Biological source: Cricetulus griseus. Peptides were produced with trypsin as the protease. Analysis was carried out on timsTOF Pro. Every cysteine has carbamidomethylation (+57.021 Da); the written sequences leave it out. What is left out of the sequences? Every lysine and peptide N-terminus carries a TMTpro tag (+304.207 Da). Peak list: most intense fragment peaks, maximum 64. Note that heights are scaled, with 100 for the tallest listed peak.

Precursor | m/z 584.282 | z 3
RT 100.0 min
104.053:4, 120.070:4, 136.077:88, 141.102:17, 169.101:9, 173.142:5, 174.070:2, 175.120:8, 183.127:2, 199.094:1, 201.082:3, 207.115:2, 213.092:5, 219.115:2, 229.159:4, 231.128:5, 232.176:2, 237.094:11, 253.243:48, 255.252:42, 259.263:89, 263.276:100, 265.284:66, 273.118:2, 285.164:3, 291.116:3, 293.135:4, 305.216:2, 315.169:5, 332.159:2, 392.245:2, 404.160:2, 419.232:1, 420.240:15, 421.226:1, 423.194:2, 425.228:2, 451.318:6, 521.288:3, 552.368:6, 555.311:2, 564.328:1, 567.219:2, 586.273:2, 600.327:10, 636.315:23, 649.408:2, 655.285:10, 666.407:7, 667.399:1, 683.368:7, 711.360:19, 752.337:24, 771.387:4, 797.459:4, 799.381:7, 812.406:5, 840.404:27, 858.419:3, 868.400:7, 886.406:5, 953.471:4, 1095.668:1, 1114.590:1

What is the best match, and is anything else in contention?
SEDYSLPAYMDR, 99%

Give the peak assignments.
175.12 [y1] | 655.29 [y5] | 752.34 [y6] | 392.25 [b1] | 521.29 [b2] | 636.32 [b3] | 799.38 [b4] | 886.41 [b5] | 273.12 [y2-NH3] | 404.16 [y3-NH3] | 567.22 [y4-NH3] | 868.40 [b5-H2O] | 771.39 [a4] | 858.42 [a5] | 332.16 [int. PAY] | 104.05 [immonium M] | 136.08 [immonium Y] | 305.22 [whole tag]

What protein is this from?
Cytochrome c oxidase subunit 4 (LOC100770670, G3GRW1), residues 30 to 41.

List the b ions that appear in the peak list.
b1, b2, b3, b4 and b5.

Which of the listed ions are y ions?
y1, y5 and y6.

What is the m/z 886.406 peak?
For m/z 886.406, the assignment is b5: the first 5 residues (SEDYS), charge 1+.